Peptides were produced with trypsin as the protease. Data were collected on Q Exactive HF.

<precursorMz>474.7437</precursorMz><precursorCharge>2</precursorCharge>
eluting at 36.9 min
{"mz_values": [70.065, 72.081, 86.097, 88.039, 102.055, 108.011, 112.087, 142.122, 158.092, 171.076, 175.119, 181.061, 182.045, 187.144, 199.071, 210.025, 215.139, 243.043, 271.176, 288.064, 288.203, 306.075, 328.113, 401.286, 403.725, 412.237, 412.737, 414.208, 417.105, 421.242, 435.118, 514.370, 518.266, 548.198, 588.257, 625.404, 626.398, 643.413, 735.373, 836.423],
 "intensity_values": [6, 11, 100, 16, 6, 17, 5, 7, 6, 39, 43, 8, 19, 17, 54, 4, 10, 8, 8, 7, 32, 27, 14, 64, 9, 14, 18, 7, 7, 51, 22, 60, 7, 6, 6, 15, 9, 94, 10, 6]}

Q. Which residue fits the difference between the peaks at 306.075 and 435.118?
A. The gap equals 129.043 and corresponds to glutamate (E), which has a residue mass of 129.043.

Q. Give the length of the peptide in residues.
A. A total of 7 residues.

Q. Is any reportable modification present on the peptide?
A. Yes, record carbamylation on the N-terminus and oxidation on M2.

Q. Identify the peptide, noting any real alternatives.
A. (carb)-DM(ox)EIILR
Probability: 85%

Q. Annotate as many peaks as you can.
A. immonium L/I = 86.097, y5 = 643.413, y3 = 401.286, y4 = 514.370, y1 = 175.119, y2 = 288.203, b2 = 306.075, b3 = 435.118, immonium D = 88.039, y5-H2O = 625.404, y2-NH3 = 271.176, b3-H2O = 417.105, b2-H2O = 288.064, y1-NH3 = 158.092, immonium E = 102.055, b4 = 548.198, immonium R-NH3 = 112.087

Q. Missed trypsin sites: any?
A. None present.